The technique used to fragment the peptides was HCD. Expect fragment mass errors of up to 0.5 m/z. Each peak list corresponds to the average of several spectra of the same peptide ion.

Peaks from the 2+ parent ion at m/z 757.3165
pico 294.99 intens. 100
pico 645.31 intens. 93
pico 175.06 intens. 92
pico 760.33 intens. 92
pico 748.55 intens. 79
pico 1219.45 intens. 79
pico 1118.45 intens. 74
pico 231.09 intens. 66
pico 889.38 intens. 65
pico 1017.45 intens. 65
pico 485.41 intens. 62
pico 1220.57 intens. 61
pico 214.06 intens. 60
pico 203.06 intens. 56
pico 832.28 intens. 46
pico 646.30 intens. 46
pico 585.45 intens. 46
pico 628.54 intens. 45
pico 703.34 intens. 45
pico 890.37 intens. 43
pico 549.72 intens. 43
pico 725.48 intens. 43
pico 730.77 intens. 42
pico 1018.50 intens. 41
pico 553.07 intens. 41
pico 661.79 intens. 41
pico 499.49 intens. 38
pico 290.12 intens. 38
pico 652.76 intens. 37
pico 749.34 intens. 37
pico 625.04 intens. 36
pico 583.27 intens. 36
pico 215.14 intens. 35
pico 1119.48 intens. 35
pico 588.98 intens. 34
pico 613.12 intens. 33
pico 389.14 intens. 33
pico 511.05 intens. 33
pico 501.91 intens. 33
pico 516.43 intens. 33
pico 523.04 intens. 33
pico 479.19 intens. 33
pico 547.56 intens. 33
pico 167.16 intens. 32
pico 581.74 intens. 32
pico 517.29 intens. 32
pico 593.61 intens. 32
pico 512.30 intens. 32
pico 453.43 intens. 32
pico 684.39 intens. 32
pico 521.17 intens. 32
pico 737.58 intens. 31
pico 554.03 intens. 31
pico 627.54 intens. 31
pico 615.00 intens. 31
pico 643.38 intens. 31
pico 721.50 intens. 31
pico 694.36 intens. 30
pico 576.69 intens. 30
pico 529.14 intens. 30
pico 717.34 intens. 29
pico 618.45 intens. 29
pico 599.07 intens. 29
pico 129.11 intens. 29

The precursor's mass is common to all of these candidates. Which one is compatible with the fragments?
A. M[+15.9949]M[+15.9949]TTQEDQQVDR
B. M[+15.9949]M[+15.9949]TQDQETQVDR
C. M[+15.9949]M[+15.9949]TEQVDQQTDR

Answer: A, M[+15.9949]M[+15.9949]TTQEDQQVDR. Looking at matched b and y ions, we get 12 for A, 8 for B and 6 for C.

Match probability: 0.99
Marked peaks: 175.06: y1 | 290.12: y2 | 389.14: y3 | 645.31: y5 | 760.33: y6 | 889.38: y7 | 1017.45: y8 | 1118.45: y9 | 1219.45: y10 | 294.99: b2 | 748.55: p-H2O++ | 646.30: y5 13C | 890.37: y7 13C | 1018.50: y8 13C | 1119.48: y9 13C | 1220.57: y10 13C